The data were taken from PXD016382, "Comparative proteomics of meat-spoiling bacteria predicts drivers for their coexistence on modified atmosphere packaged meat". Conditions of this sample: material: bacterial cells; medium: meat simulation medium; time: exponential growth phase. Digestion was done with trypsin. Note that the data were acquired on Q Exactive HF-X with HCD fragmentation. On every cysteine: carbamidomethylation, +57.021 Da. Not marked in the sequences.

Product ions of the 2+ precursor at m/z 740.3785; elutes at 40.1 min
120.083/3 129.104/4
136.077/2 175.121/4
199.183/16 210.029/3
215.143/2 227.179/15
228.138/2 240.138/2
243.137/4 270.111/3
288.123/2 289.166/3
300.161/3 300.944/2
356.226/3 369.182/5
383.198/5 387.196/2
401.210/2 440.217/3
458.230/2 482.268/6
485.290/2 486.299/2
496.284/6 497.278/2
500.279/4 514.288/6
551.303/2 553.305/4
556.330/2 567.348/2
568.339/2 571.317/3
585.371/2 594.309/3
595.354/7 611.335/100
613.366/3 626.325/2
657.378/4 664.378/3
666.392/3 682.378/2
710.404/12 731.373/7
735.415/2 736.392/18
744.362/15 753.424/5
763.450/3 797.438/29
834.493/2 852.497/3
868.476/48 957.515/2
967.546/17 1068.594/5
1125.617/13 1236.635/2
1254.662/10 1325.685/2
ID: EITREDPYMLGR
P(correct): 90%
Modified residues: none | Formula: C63H102N18O21S | Calculated mass: 1478.7188 Da | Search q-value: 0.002 | Observed mass: 1478.742 Da | Order not fixed by the main ion series: E1-I2, T3-D6, P7-G11
Ions assigned: [(175.121, "y1"), (736.392, "y6"), (243.137, "b2"), (744.362, "b6"), (215.143, "a2"), (731.373, "prec-18^2"), (136.077, "imm Y")]
Apparently also in the isolation window: ILEGTVASVPPQGGR, charge 2, m/z 740.92; its peaks: b2 227.179, y3 289.166, y6 611.335, b6 613.366, y7 710.404, y8 797.438, y9 868.476, y10 967.546, y11 1068.594, y12 1125.617, y13 1254.662